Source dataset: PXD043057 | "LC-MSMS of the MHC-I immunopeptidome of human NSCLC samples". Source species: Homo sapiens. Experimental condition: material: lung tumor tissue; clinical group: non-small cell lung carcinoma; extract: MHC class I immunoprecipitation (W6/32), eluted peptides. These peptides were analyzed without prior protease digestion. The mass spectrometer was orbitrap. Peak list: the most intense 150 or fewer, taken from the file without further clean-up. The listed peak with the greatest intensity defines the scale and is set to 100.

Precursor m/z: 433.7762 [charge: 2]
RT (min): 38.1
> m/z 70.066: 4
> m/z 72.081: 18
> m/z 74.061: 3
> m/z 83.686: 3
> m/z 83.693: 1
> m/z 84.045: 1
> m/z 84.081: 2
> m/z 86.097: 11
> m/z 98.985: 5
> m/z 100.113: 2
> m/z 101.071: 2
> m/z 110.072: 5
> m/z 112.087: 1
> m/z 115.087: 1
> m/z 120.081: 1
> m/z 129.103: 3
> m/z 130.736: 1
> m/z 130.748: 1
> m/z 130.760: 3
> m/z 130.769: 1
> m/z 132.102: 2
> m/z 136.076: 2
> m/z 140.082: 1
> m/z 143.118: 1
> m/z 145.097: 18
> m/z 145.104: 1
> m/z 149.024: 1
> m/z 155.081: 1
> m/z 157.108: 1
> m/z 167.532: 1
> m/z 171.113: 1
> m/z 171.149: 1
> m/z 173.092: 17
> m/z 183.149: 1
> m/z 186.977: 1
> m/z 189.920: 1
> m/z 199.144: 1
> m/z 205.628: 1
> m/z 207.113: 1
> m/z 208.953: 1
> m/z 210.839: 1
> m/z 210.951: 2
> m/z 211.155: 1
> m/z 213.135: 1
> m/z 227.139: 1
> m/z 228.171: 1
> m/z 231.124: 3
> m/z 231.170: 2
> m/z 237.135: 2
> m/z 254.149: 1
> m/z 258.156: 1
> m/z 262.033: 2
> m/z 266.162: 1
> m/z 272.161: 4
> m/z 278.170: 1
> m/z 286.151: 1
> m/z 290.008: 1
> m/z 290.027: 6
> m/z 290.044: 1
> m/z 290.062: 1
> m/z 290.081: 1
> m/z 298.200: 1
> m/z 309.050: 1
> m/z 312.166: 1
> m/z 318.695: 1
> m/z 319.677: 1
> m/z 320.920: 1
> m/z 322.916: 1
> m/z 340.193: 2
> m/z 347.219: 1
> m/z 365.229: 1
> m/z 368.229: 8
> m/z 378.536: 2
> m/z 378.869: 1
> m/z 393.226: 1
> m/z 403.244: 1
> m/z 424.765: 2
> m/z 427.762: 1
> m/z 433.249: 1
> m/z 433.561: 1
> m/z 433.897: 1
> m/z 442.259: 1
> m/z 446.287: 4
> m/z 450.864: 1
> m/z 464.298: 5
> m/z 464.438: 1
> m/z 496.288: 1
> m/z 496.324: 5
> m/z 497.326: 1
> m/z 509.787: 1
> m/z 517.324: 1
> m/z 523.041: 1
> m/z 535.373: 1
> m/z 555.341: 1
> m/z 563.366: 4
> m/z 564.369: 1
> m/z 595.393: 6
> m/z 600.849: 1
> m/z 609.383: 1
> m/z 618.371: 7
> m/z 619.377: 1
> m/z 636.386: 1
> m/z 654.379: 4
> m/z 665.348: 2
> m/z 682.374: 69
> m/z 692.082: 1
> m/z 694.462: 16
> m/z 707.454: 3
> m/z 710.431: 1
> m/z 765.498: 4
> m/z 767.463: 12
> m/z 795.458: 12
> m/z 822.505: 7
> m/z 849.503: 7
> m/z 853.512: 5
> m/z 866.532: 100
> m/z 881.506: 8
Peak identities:
- immonium V, 72.08
- a1, 74.06
- immonium K-NH3, 84.08
- immonium L/I, 86.10
- immonium H, 110.07
- y1, 132.10
- a2, 145.10
- b2-H2O, 155.08
- b2, 173.09
- y2, 231.17
- b3-H2O, 254.15
- b3, 272.16
- y5 2+, 298.20
- b6 2+, 318.70
- internal-VKH, 365.23
- y3, 368.23
- internal-VVKH, 464.30
- y4, 496.32
- y4 M+1, 497.33
- y5, 595.39
- b6-H2O, 618.37
- b6-H2O M+1, 619.38
- b6, 636.39
- y6, 694.46
- y7, 765.50
Best match: TAVVKHVL
ID confidence: 0.99
Other candidates: none
Mods: none | Monoisotopic mass: 865.5385 Da | Error: -0.8 ppm | Intensity explained: 30% | Bond coverage: 7 of 7 | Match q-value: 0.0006 | Protein match: Histone-lysine N-methyltransferase, H3 lysine-36 specific (NSD1, Q96L73) | Protein's organism: Homo sapiens | Measured neutral mass: 865.538 Da | Stretches of unproven order: none